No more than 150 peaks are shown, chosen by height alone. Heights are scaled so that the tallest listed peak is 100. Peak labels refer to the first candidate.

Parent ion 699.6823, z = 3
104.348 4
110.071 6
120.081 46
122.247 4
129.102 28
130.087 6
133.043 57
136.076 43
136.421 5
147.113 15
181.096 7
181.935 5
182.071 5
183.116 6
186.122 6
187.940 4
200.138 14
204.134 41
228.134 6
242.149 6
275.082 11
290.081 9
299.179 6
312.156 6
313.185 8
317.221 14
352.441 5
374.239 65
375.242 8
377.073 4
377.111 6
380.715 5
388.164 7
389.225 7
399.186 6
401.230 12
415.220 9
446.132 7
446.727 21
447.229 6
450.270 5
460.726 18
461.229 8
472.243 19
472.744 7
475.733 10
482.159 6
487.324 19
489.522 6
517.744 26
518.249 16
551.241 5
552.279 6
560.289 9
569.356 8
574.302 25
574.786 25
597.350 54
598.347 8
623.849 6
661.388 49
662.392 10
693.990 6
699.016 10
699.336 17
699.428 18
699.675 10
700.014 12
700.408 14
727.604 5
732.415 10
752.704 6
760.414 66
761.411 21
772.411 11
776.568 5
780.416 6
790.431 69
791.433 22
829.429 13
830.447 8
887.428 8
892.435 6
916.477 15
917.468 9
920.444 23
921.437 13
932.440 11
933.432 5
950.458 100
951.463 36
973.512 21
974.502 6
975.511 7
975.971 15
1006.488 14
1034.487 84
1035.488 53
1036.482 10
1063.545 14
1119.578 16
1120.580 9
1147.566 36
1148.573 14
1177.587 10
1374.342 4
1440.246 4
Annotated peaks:
ion	m/z
y1+ +K	147.113
y2+ +G	204.134
y3+ +L	317.221
y4+ +G	374.239
y5+ +I	487.324
y7+ +SS	661.388
y8+ +E	790.431
y9+ +C(cam)	950.458
y9++	475.733
y10+ +L	1063.545
y11+ +N	1177.587
b3+ +FPR	401.230
b5+ +PV	597.350
b5++	299.179
b6+ +Y	760.414
b6++	380.715
b7+ +C(cam)	920.444
b7++	460.726
b8+ +N	1034.487
b8++	517.744
b9+ +L	1147.566
b17++	975.971
y1-H2O+	129.102
y1-NH3+	130.087
y2-H2O+	186.122
a5+	569.356
a6+	732.415
a8+	1006.488
a9+	1119.578
p+++	699.675
int NL-CO	200.138
int NL	228.134
int C(cam)N	275.082
int C(cam)E	290.081
int C(cam)ES	377.111
int C(cam)NL	388.164
immonium F	120.081
immonium C(cam)	133.043
immonium Y	136.076
y4+ M+1	375.242
b7++ M+1	461.229
b8++ M+1	518.249
y7+ M+1	662.392
p+++ M+1	700.014
b6+ M+1	761.411
y8+ M+1	791.433
y9+ M+1	951.463
b8+ M+1	1035.488
b8+ M+2	1036.482
a9+ M+1	1120.580
b9+ M+1	1148.573
Best hit: FPRPVYC(cam)NLC(cam)ESSIGLGK
Confidence: confident, 99%
Elemental formula: C92H145N25O27S2
Monoisotopic mass: 2096.0183 Da
Bonds covered: 13 of 17
Protein's organism: Homo sapiens
Measured neutral mass: 2096.025 Da

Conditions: Origin (species): Homo sapiens. The proteins had been digested by trypsin. The spectra were recorded with HCD fragmentation.